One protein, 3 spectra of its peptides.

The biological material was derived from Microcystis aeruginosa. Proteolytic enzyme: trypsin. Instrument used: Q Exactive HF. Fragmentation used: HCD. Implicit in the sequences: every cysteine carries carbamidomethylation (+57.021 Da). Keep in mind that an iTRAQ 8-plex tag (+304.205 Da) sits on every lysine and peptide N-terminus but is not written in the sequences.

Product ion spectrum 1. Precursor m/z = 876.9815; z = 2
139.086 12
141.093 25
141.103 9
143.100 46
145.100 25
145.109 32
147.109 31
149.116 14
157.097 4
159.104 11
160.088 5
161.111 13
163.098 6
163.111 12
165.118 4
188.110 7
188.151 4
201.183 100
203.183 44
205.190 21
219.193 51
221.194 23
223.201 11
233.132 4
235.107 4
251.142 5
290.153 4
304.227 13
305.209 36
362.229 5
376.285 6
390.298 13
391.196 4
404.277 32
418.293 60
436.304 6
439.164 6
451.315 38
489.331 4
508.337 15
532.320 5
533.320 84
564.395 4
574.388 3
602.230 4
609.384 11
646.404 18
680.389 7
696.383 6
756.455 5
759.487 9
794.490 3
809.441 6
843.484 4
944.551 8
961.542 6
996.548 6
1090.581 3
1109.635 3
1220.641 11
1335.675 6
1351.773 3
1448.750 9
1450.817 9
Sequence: LN(deam)FETSFTGK
Certainty: 99%
Alternatives: nothing close
Peak assignments:
305.209: cleaved tag
390.298: a1
418.293: b1
451.315: y1
508.337: y2
533.320: b2
609.384: y3
680.389: b3
756.455: y4
809.441: b4
843.484: y5
1220.641: y8
1335.675: y9

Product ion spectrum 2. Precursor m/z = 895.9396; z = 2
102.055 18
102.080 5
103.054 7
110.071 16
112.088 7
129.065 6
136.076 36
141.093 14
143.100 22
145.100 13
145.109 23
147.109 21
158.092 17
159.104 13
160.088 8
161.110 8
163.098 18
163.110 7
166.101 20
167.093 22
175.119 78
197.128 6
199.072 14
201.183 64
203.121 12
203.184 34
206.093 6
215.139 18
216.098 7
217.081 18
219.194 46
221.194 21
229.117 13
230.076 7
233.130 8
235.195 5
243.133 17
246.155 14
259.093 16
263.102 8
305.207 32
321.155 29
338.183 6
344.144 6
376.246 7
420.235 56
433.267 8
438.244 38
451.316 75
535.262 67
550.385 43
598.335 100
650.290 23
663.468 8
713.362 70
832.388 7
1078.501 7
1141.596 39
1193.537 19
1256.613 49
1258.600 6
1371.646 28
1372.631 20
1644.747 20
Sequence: DN(deam)DVTIDDLFYR
Certainty: 99%
Alternatives: nothing close
Peak assignments:
112.088: immonium R-17
136.076: immonium Y
158.092: y1-17
175.119: y1
197.128: internal-TI-18
215.139: internal-TI
229.117: internal-ID
321.155: y2-17
338.183: y2
344.144: internal-IDD
420.235: b1
535.262: b2
598.335: y4
650.290: b3
713.362: y5
832.388: b5-18
1078.501: b7
1141.596: y9
1193.537: b8
1256.613: y10
1371.646: y11

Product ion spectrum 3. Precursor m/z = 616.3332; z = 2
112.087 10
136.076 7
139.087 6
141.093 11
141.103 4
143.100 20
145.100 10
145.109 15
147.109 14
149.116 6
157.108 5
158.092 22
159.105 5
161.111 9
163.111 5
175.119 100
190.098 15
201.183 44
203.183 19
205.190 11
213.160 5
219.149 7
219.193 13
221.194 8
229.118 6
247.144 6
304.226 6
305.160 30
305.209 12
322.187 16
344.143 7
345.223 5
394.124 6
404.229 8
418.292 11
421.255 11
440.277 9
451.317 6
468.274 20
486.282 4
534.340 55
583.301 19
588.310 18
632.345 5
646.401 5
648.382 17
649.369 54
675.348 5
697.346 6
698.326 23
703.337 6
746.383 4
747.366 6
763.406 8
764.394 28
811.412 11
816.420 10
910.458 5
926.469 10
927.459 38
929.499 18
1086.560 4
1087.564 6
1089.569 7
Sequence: YN(deam)N(deam)IVFR
Certainty: 99%
Alternatives: nothing close
Peak assignments:
112.087: immonium R-17
136.076: immonium Y
157.108: y1-18
158.092: y1-17
175.119: y1
213.160: internal-IV
219.149: internal-VF-28
229.118: internal-N(deam)I
247.144: internal-VF
305.160: y2-17
322.187: y2
344.143: internal-N(deam)N(deam)I
404.229: y3-17
421.255: y3
440.277: a1
468.274: b1
534.340: y4
583.301: b2
632.345: y5-17
649.369: y5
698.326: b3
747.366: y6-17
764.394: y6
811.412: b4

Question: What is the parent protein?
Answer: Porin type major outer membrane protein (MAE_27990, B0JJH9).

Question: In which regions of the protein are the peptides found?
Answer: LNFETSFTGK (231-240), DNDVTIDDLFYR (276-287), YNNIVFR (333-339).

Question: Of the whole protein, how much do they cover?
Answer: The peptides include 29 of the 560 residues of the protein (5%).